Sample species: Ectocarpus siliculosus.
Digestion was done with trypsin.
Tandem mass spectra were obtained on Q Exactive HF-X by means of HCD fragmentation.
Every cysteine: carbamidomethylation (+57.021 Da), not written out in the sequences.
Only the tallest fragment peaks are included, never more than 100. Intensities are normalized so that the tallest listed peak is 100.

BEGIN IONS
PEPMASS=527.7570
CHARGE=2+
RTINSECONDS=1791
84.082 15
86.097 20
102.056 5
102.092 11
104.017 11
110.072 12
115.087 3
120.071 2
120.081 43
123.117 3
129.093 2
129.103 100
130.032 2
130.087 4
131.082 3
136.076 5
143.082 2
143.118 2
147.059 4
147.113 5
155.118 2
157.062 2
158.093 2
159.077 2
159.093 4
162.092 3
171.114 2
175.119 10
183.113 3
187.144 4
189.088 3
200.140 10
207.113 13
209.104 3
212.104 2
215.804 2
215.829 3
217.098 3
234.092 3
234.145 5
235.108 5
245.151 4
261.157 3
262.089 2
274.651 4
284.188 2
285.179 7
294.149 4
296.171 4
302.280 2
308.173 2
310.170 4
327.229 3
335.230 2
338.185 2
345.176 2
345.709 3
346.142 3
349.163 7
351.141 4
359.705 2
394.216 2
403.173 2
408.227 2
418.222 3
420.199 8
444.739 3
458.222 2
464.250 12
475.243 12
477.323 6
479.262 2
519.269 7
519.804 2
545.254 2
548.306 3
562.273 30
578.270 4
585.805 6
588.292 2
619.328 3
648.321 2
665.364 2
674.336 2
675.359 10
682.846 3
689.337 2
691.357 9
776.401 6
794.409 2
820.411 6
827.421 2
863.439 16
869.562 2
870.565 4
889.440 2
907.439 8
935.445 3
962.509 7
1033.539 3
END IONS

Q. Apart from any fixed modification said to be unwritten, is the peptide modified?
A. Nope.

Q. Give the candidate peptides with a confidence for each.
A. FSELNTESK (near certain, 99%)

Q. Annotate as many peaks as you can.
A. 84.08: immonium K-NH3, 86.10: immonium L/I, 102.06: immonium E, 120.08: immonium F, 129.10: y1-H2O+, 130.09: y1-NH3+, 147.11: y1+, 207.11: a2+, 217.10: b2-H2O+, 234.15: y2+, 235.11: b2+, 345.18: y3-H2O+, 346.14: b3-H2O+, 458.22: internal ELNT, 674.34: y6-NH3+, 691.36: y6+, 820.41: y7+, 907.44: y8+
Another precursor seems to contribute: AKPNHAVSTLSGGWR, 3+, precursor 527.62. Ions: 175.12: y1+, 200.14: b2+, 418.22: y3+, 475.24: y4+, 562.27: y5+, 619.33: b6+, 675.36: y6+, 776.40: y7+, 863.44: y8+, 962.51: y9+, 1033.54: y10+